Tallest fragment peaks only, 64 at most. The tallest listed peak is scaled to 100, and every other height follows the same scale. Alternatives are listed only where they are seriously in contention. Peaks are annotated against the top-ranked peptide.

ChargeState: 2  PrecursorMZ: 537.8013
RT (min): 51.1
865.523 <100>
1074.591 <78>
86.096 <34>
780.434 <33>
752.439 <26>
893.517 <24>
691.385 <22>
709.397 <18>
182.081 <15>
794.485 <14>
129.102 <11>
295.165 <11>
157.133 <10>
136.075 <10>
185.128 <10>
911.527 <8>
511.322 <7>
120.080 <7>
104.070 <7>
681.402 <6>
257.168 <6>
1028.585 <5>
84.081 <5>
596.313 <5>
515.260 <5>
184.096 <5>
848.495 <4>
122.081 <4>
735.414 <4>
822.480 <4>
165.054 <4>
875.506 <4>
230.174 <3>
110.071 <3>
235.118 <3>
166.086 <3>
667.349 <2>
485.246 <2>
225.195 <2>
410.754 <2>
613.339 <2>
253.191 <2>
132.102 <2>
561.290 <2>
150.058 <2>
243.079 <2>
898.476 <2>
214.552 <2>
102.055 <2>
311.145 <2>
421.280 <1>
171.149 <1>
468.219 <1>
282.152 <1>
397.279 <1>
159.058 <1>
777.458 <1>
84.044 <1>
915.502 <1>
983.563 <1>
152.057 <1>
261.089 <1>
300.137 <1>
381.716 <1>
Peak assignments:
y1: 182.081
y2: 295.165
b4: 468.219
b5: 596.313
b6: 709.397
b7: 780.434
b8: 893.517
b6-H2O: 691.385
b7-H2O²⁺: 381.716
b8-H2O: 875.506
a1: 84.044
a6: 681.402
a7: 752.439
a8: 865.523
precursor: 1074.591
immonium K-NH3: 84.081
immonium L/I: 86.096
immonium E: 102.055
immonium Y: 136.075
Proposed peptides: {"[Gln->pyro-Glu]-QAREKLALY": "very strong, 99%"}
Mods: cyclisation to pyroglutamate on the N-terminus
Formula: C49H79N13O14
Explained intensity: 70%
Cleavages seen: 5 of 8
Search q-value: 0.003
Measured neutral mass: 1073.588 Da
Order taken from the database: Q1-E4

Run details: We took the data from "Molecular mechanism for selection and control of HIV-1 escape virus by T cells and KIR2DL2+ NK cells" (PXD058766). Species in the dataset: Homo sapiens and Human immunodeficiency virus 1. Experimental condition: strain: CD4.221-C*12:02; material: B lymphoblastoid cells; treatment: HIV-1 NL4-3 infection; genotype: virus wild type; time: 3 days post infection; extract: HLA class I peptides (W6/32 immunoprecipitation); fraction: even fraction pool. The spectra come from peptides that were not subjected to protease digestion. MS instrument: Q Exactive HF.